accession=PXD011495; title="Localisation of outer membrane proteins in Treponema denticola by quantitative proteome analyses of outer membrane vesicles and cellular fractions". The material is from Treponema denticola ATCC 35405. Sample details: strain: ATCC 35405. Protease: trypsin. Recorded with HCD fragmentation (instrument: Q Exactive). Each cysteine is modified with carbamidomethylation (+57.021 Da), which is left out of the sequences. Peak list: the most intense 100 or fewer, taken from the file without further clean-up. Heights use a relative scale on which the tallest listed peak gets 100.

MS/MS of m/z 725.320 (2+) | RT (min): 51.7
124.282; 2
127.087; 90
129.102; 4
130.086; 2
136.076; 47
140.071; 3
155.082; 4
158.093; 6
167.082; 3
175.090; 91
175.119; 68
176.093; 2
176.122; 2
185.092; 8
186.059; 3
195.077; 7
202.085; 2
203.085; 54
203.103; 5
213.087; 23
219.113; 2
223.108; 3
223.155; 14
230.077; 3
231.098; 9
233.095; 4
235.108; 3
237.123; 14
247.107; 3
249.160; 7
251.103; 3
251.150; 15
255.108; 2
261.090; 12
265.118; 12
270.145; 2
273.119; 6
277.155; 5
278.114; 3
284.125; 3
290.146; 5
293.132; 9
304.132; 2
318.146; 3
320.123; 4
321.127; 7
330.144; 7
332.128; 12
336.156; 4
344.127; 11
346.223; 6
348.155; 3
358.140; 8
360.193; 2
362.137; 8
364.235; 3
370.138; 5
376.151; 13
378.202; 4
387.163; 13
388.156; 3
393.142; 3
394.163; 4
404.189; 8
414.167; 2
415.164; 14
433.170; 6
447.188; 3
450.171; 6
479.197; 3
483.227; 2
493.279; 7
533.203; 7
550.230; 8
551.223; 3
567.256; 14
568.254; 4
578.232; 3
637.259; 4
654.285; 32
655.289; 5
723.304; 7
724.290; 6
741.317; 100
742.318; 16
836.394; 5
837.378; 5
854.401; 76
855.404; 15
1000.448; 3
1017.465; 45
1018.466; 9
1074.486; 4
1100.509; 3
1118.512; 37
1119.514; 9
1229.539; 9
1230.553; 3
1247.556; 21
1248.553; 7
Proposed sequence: AMETYLSSYNDR
P(correct): 99%
Lower-ranked matches: n/a
Mods: none
Explained intensity: 77%
Bond coverage: 10 of 11
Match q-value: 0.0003
Protein: Uncharacterized protein (TDE_1642, Q73M67)
Location: 97-108
Species: Treponema denticola
Measured neutral mass: 1448.625 Da
Order not shown by the fragments: A1-M2
Peak identities: y6 = 741.317 | a2 = 175.090 | y7 = 854.401 | y1 = 175.119 | b2 = 203.085 | Y immonium = 136.076 | y8 = 1017.465 | y9 = 1118.512 | y5 = 654.285 | int ET-H2O = 213.087 | y10 = 1247.556 | y6 isotope = 742.318 | y7 isotope = 855.404 | int TY-CO = 237.123 | y4 = 567.256 | b4-H2O = 415.164 | y3-NH3 = 387.163 | int ETY-H2O = 376.151 | int TY = 265.118 | int ME = 261.090 | b3 = 332.128 | int MET-H2O = 344.127 | y10-H2O = 1229.539 | y9 isotope = 1119.514 | y8 isotope = 1018.466 | int ET = 231.098 | y4-NH3 = 550.230 | int MET = 362.137 | y3 = 404.189 | y10 isotope = 1248.553 | int YL-CO = 249.160 | y6-H2O = 723.304 | y1-NH3 = 158.093 | y2-NH3 = 273.119 | y2 = 290.146 | y7-H2O = 836.394 | int YL = 277.155 | y7-NH3 = 837.378 | int ET-CO = 203.103 | y5 isotope = 655.289 | int TYL = 378.202 | int ME-CO = 233.095 | int ETY = 394.163 | y5-NH3 = 637.259 | y4 isotope = 568.254 | int TY-H2O = 247.107 | int YND = 393.142 | int SY-CO = 223.108 | int YN = 278.114 | y9-H2O = 1100.509 | int SY = 251.103 | int ND = 230.077 | b5-H2O = 578.232 | y10-H2O isotope = 1230.553 | a2 isotope = 176.093 | int TYL-H2O = 360.193 | int ND-CO = 202.085 | a3 = 304.132 | y1 isotope = 176.122